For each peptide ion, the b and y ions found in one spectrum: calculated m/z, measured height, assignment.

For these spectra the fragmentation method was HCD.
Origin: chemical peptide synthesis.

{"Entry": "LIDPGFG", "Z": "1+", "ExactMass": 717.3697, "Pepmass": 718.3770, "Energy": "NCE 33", "ms2": [[223.108,19,"y2"],[227.175,5,"b2"],[280.129,9,"y3"],[342.202,11,"b3"],[377.182,100,"y4"],[439.255,2,"b4"],[492.209,19,"y5"],[496.277,5,"b5"],[643.345,5,"b6"]]}

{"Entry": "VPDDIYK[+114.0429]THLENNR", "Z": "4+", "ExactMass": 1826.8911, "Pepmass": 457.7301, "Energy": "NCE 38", "ms2": [[175.119,16,"y1"],[197.128,4,"b2"],[289.162,8,"y2"],[312.155,2,"b3"],[391.699,29,"y6²⁺"],[395.196,7,"b9³⁺"],[403.205,35,"y3"],[427.182,19,"b4"],[442.223,20,"y7²⁺"],[532.247,61,"y4"],[540.266,4,"b5"],[563.292,28,"y8²⁺"],[644.823,24,"y9²⁺"],[645.331,100,"y5"],[701.365,7,"y10²⁺"],[758.879,3,"y11²⁺"],[782.390,71,"y6"],[816.392,8,"y12²⁺"],[883.438,83,"y7"],[1125.576,14,"y8"],[1288.639,7,"y9"]]}

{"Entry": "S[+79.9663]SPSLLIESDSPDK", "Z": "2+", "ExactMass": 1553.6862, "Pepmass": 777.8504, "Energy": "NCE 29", "ms2": [[147.113,9,"y1"],[262.140,5,"y2"],[359.193,17,"y3"],[446.225,28,"y4"],[561.251,6,"y5"],[648.284,24,"y6"],[650.835,96,"y12²⁺"],[694.351,4,"y13²⁺"],[777.326,53,"y7"],[890.410,100,"y8"],[1003.494,90,"y9"],[1116.578,25,"y10"],[1203.610,74,"y11"],[1300.663,13,"y12"]]}

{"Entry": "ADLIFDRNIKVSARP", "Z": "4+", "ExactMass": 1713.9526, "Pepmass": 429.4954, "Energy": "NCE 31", "ms2": [[116.071,3,"y1"],[187.071,13,"b2"],[272.172,2,"y2"],[300.155,3,"b3"],[329.206,3,"y6²⁺"],[343.209,4,"y3"],[347.549,2,"y9³⁺"],[430.241,50,"y4"],[434.914,12,"y11³⁺"],[472.609,16,"y12³⁺"],[510.303,11,"y13³⁺"],[520.820,18,"y9²⁺"],[529.309,50,"y5"],[548.646,6,"y14³⁺"],[578.333,14,"y10²⁺"],[643.367,16,"b11²⁺"],[651.867,100,"y11²⁺"],[657.404,12,"y6"],[708.410,43,"y12²⁺"],[770.488,1,"y7"],[884.531,2,"y8"]]}

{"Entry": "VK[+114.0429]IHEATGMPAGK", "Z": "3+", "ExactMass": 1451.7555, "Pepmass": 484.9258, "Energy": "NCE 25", "ms2": [[147.113,9,"y1"],[186.616,7,"y4²⁺"],[204.134,19,"y2"],[252.136,1,"y5²⁺"],[275.171,5,"y3"],[296.682,24,"b4²⁺"],[331.171,10,"y7²⁺"],[342.214,11,"b2"],[361.203,64,"b5²⁺"],[366.689,1,"y8²⁺"],[372.224,80,"y4"],[396.722,59,"b6²⁺"],[431.210,4,"y9²⁺"],[447.246,44,"b7²⁺"],[455.298,3,"b3"],[475.756,23,"b8²⁺"],[499.740,29,"y10²⁺"],[503.265,30,"y5"],[541.277,20,"b9²⁺"],[556.282,100,"y11²⁺"],[560.286,57,"y6"],[589.803,5,"b10²⁺"],[592.357,31,"b4"],[625.322,6,"b11²⁺"],[653.832,4,"b12²⁺"],[661.334,80,"y7"],[677.351,89,"y12²⁺"],[721.399,7,"b5"],[732.371,45,"y8"],[792.436,5,"b6"],[861.413,20,"y9"],[893.484,3,"b7"],[950.505,7,"b8"],[998.472,3,"y10"],[1081.546,11,"b9"],[1111.556,1,"y11"]]}

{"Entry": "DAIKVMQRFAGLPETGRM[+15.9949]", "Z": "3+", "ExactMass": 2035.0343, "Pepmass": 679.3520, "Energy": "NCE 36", "ms2": [[166.053,34,"y1"],[187.071,73,"b2"],[190.092,2,"y3²⁺"],[300.155,29,"b3"],[353.663,61,"y6²⁺"],[379.176,6,"y3"],[428.250,8,"b4"],[471.763,11,"b8²⁺"],[480.223,34,"y4"],[527.319,26,"b5"],[580.816,5,"b10²⁺"],[609.266,13,"y5"],[625.819,8,"y11²⁺"],[658.359,63,"b6"],[665.869,10,"b12²⁺"],[689.848,16,"y12²⁺"],[706.319,79,"y6"],[755.369,82,"y13²⁺"],[778.916,5,"b14²⁺"],[786.418,6,"b7"],[804.903,100,"y14²⁺"],[829.440,6,"b15²⁺"],[868.950,71,"y15²⁺"],[876.424,10,"y8"],[925.492,10,"y16²⁺"],[947.461,5,"y9"],[1217.646,5,"b11"],[1330.730,3,"b12"]]}

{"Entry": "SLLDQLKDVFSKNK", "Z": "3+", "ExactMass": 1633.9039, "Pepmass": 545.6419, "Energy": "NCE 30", "ms2": [[147.113,2,"y1"],[201.123,19,"b2"],[314.207,2,"b3"],[483.274,3,"y8²⁺"],[539.816,3,"y9²⁺"],[603.846,8,"y10²⁺"],[661.359,33,"y11²⁺"],[717.901,100,"y12²⁺"],[774.443,3,"y13²⁺"],[965.541,5,"y8"],[1078.625,3,"y9"]]}

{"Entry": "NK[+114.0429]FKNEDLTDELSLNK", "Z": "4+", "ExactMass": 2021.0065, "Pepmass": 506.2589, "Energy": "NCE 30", "ms2": [[147.113,16,"y1"],[231.140,5,"y4²⁺"],[261.156,36,"y2"],[287.682,6,"y5²⁺"],[330.826,2,"b7³⁺"],[357.188,20,"b2"],[374.240,19,"y3"],[438.222,3,"b6²⁺"],[461.272,100,"y4"],[495.736,24,"b7²⁺"],[504.257,12,"b3"],[552.278,18,"b8²⁺"],[574.356,25,"y5"],[602.801,9,"b9²⁺"],[632.351,3,"b4"],[636.662,37,"y15³⁺"],[660.315,31,"b10²⁺"],[703.398,11,"y6"],[724.836,18,"b11²⁺"],[818.425,12,"y7"],[875.437,3,"b6"],[990.464,9,"b7"],[1103.548,4,"b8"]]}

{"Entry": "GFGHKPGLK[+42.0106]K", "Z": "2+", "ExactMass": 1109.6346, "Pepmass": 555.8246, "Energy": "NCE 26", "ms2": [[147.113,34,"y1"],[205.097,7,"b2"],[317.218,19,"y2"],[399.178,31,"b4"],[425.269,34,"y7²⁺"],[453.780,52,"y8²⁺"],[482.772,60,"b9²⁺"],[527.273,40,"b5"],[584.377,100,"y5"],[712.472,34,"y6"],[794.431,9,"b8"],[906.552,9,"y8"],[964.536,26,"b9"]]}

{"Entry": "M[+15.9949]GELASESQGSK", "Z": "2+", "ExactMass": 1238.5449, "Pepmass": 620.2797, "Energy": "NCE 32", "ms2": [[147.113,4,"y1"],[205.064,71,"b2"],[234.145,4,"y2"],[291.166,16,"y3"],[334.107,87,"b3"],[419.225,6,"y4"],[447.191,14,"b4"],[506.257,22,"y5"],[518.228,5,"b5"],[635.299,14,"y6"],[722.332,82,"y7"],[793.369,100,"y8"],[906.453,72,"y9"],[1035.495,14,"y10"],[1092.517,15,"y11"]]}

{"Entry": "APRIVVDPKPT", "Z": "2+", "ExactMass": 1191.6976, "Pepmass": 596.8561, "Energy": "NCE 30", "ms2": [[217.118,74,"y2"],[345.213,2,"y3"],[376.227,1,"b7²⁺"],[442.266,31,"y4"],[488.801,2,"b9²⁺"],[537.327,5,"b10²⁺"],[636.419,4,"b6"],[751.446,100,"b7"],[848.499,3,"b8"],[976.594,23,"b9"]]}

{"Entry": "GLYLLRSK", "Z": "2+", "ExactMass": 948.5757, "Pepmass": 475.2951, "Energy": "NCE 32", "ms2": [[147.113,12,"y1"],[171.113,22,"b2"],[234.145,3,"y2"],[308.711,4,"y5²⁺"],[334.176,23,"b3"],[390.246,63,"y3"],[446.784,5,"y7²⁺"],[503.330,73,"y4"],[616.414,87,"y5"],[716.445,4,"b6"],[779.477,100,"y6"],[803.477,4,"b7"]]}

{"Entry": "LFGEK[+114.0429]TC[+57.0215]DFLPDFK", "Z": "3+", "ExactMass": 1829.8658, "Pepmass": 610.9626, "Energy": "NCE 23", "ms2": [[147.113,1,"y1"],[261.160,26,"b2"],[294.181,14,"y2"],[310.176,1,"y5²⁺"],[318.181,2,"b3"],[395.708,1,"b6²⁺"],[447.224,3,"b4"],[475.724,3,"b7²⁺"],[506.261,44,"y4"],[521.239,6,"y8²⁺"],[533.237,9,"b8²⁺"],[571.763,4,"y9²⁺"],[606.771,8,"b9²⁺"],[619.345,13,"y5"],[663.313,9,"b10²⁺"],[689.362,3,"b5"],[692.832,8,"y10²⁺"],[757.353,4,"y11²⁺"],[766.413,12,"y6"],[769.353,2,"b12²⁺"],[785.864,100,"y12²⁺"],[790.409,4,"b6"],[859.398,34,"y13²⁺"],[881.440,13,"y7"],[1041.471,3,"y8"],[1065.467,11,"b8"],[1142.519,3,"y9"],[1212.535,6,"b9"]]}